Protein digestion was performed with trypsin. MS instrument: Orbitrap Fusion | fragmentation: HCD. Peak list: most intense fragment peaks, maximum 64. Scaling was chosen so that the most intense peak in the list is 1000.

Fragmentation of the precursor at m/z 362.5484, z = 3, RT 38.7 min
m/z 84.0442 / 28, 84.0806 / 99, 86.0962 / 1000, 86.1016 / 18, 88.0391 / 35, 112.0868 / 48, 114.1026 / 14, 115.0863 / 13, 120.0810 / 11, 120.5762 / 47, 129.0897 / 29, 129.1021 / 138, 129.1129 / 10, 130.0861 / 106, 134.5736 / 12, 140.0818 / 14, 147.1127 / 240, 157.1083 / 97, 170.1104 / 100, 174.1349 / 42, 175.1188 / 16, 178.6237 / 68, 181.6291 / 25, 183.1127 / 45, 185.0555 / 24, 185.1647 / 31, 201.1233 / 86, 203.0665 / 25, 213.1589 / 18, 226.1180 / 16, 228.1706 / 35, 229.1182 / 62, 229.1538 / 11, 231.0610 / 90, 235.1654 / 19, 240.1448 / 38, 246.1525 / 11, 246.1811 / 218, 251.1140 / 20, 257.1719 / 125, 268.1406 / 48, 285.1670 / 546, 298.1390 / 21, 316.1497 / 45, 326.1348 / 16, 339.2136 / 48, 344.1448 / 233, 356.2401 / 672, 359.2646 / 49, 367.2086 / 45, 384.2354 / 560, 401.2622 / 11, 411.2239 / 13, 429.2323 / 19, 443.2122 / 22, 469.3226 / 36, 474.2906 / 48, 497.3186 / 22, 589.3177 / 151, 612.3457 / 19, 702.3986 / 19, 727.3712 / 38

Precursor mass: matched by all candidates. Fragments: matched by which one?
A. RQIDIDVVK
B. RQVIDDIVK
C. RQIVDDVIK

RQVIDDIVK, labeled B.

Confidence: 99%
Ion assignments: y1 +K = 147.1127 | y2 +V = 246.1811 | y3 +I = 359.2646 | y4 +D = 474.2906 | y5 +D = 589.3177 | y6 +I = 702.3986 | b2 +RQ = 285.1670 | b3 +V = 384.2354 | b4 +I = 497.3186 | b5 +D = 612.3457 | b6 +D = 727.3712 | y1-18 = 129.1021 | y1-17 = 130.0861 | y2-18 = 228.1706 | y2-17 = 229.1538 | b2-17 = 268.1406 | b2-17(2+) = 134.5736 | b3-17 = 367.2086 | a1 = 129.1129 | a2 = 257.1719 | a3 = 356.2401 | a4 = 469.3226 | internal VI-28 = 185.1647 | internal ID-28 = 201.1233 | internal DD-28 = 203.0665 | internal VI = 213.1589 | internal ID = 229.1182 | internal DD = 231.0610 | internal IDD = 344.1448 | internal VIDD = 443.2122 | Imm-Q-17 = 84.0442 | Imm-K-17 = 84.0806 | Imm-L/I = 86.0962 | Imm-D = 88.0391 | Imm-R-17 = 112.0868